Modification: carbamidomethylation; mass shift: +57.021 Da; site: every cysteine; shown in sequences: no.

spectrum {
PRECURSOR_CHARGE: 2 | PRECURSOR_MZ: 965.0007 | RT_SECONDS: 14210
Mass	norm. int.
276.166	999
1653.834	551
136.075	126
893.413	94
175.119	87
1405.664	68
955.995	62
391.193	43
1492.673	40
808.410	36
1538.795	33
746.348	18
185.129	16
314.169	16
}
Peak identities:
175.12,y1
276.17,y2
391.19,y3
808.41,y14^2
185.13,b2
314.17,b3
1538.80,b14
1653.83,b15
956.00,parent-H2O^2
Rank 1: ALELAAEVEEVLRDDTR [90%]
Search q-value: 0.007
From protein: Bis(5'-nucleosyl)-tetraphosphatase, symmetrical (apaH, Q88QT8)
Protein's organism: Pseudomonas putida

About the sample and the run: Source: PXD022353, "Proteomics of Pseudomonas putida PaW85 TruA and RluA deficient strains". Material from Pseudomonas putida KT2440 was analysed. Recorded for this sample: strain: PaW85 (KT2440 isogenic); material: whole cells; genotype: rluA deletion; medium: M9 glucose + casamino acids; time: mid-log phase. The protein sample was treated with trypsin for digestion. The spectra were recorded on LTQ Orbitrap XL.